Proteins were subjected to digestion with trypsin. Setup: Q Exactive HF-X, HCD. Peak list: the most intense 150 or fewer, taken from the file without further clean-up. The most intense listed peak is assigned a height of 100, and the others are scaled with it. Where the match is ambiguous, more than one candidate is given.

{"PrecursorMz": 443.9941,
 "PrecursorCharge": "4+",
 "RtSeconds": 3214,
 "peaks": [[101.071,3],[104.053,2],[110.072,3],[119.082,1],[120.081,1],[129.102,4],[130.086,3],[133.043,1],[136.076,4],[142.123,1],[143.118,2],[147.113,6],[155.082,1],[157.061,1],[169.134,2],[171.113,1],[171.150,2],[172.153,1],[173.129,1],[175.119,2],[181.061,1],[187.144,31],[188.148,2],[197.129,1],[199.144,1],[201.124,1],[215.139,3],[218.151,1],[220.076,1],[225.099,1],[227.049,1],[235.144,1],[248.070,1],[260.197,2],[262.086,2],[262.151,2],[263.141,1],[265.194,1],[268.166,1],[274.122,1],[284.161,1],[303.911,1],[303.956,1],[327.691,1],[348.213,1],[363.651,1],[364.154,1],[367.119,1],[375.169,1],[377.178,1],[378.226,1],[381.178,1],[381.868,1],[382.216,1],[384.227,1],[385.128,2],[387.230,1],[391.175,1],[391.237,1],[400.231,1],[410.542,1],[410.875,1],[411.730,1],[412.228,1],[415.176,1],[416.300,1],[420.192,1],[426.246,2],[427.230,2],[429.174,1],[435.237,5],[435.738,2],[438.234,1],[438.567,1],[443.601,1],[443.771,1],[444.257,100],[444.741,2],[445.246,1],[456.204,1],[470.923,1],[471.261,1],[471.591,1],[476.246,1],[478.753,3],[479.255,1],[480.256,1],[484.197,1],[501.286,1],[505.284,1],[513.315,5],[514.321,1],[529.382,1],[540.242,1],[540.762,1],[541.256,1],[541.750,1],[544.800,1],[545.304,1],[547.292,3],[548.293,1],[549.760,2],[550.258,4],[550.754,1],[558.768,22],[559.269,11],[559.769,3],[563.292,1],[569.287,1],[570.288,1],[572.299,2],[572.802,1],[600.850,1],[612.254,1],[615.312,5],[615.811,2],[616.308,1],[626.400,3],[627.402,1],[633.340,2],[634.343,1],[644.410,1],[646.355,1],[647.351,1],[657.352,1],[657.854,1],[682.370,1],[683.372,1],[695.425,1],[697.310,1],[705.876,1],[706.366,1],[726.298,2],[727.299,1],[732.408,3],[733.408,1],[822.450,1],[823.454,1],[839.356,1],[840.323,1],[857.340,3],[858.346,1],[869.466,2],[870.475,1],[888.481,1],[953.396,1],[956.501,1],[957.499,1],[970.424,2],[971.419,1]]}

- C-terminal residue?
  Lysine, i.e. K.

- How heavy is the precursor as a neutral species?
  Computed: 1771.947 Da. Method: (m/z − 1.00728) × 4.

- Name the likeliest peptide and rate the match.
  RQTWLWEEDRILK
Est. probability: 95%

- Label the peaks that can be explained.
  187.144: y_3^2 | 147.113: y_1 | 129.102: y_1-H2O | 130.086: y_1-NH3 | 101.071: imm(Q) | 626.400: y_5-H2O | 572.299: b_4 | 427.230: b_6-H2O^2 | 260.197: y_2 | 627.402: y_5-H2O iso1 | 265.194: y_4^2 | 644.410: y_5 | 387.230: y_6^2 | 529.382: y_4 | 378.226: y_6-H2O^2